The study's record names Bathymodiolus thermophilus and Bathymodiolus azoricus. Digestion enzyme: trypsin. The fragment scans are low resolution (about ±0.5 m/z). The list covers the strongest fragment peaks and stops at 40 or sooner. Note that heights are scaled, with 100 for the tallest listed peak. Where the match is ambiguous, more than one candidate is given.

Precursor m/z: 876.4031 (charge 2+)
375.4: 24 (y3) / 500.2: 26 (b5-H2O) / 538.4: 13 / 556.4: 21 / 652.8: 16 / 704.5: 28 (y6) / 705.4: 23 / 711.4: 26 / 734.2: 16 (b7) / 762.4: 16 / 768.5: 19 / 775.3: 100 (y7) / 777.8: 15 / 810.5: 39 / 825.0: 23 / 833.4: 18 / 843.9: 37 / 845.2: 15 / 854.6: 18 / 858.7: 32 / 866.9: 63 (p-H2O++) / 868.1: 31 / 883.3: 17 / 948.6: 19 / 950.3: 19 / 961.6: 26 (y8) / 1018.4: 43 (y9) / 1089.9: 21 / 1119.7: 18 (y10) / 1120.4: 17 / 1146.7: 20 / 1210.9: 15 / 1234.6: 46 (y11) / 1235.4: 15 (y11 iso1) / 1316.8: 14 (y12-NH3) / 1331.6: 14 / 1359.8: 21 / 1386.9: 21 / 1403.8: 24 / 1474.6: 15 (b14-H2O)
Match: DSESVDTGWATDLDLK
Probability correct: 0.90
Precursor error: +1.1 ppm
Backbone bonds with an ion: 7 of 15
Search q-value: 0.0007
Residues the ladder does not order: D1-V5, T11-L13, D14-K16